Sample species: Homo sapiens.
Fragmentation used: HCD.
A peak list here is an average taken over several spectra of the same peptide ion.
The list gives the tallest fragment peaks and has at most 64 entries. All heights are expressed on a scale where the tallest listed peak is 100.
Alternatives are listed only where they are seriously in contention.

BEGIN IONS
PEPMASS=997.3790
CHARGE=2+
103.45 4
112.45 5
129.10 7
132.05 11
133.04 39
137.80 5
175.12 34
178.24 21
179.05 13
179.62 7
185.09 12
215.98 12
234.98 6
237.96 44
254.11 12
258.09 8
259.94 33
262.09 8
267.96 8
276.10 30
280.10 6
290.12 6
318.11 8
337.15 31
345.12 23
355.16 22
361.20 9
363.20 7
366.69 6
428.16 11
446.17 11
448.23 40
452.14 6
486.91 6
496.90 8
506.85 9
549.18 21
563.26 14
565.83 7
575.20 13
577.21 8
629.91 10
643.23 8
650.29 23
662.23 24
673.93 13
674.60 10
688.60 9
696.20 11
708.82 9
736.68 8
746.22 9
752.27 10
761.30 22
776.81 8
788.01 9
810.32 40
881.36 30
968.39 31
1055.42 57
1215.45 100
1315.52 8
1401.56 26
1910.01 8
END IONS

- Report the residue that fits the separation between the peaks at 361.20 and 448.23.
  They sit 87.03 apart, and that matches serine (S) (residue mass 87.03).

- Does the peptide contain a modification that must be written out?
  Yes. Reportable: acetylation on the N-terminus, carbamidomethylation on C3, oxidation on M5, carbamidomethylation on C8 and carbamidomethylation on C12.

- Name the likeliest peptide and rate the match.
  (ac)-AAC(cam)TM(ox)SVC(cam)SSAC(cam)SDSWR [confident, 99%]

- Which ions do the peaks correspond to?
  C(cam) immonium 133.04, y1 175.12, b2 185.09, internal-C(cam)T 262.09, b3 345.12, y2 361.20, b4-H2O 428.16, b4 446.17, y3 448.23, y4 563.26, b5-H2O 575.20, y5 650.29, b6-H2O 662.23, b7-H2O 761.30, y6 810.32, y7 881.36, y8 968.39, y9 1055.42, y10 1215.45, y12 1401.56

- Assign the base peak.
  The signal at m/z 1215.45 is annotated y10: the last 10 residues (CSSACSDSWR), charge 1+.